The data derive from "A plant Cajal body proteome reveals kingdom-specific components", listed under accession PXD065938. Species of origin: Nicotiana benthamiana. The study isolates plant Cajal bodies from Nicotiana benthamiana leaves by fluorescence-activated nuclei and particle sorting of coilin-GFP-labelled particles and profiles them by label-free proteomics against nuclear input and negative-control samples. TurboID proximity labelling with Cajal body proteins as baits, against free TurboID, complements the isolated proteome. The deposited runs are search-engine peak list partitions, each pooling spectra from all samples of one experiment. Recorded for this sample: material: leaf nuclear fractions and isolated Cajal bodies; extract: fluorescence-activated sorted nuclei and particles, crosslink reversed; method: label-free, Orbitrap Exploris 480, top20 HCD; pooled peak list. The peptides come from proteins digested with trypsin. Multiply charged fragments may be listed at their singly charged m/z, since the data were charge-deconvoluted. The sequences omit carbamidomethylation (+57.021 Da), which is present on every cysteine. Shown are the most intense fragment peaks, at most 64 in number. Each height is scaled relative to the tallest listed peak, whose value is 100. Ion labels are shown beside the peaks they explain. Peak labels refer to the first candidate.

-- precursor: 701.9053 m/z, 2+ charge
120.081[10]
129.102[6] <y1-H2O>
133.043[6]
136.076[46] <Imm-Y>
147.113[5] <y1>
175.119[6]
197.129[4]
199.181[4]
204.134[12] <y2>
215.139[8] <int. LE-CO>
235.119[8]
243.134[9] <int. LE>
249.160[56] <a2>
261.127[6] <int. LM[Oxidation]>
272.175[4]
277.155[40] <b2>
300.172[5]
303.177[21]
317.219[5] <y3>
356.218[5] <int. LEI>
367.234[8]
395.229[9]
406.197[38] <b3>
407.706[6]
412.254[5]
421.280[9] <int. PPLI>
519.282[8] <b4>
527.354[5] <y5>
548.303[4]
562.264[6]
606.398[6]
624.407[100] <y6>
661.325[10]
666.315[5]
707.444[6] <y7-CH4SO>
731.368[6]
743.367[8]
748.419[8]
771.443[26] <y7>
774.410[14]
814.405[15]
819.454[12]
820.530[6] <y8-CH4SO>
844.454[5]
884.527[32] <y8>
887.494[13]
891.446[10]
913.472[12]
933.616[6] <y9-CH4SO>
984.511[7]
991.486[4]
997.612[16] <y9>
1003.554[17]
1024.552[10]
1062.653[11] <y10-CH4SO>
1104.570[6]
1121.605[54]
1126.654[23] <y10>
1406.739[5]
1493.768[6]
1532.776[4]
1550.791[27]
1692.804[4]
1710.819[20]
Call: YLEILM[Oxidation]PPLIGK
ID confidence: 0.99
Chemical formula: C67H111N13O17S | Calculated mass: 1401.7942 Da | Precursor error: +1.3 ppm | Matched intensity: 55% | Backbone bonds with an ion: 9 of 11 | Neutral mass: 1401.796 Da | Order not fixed by the main ion series: Y1-L2, P8-L9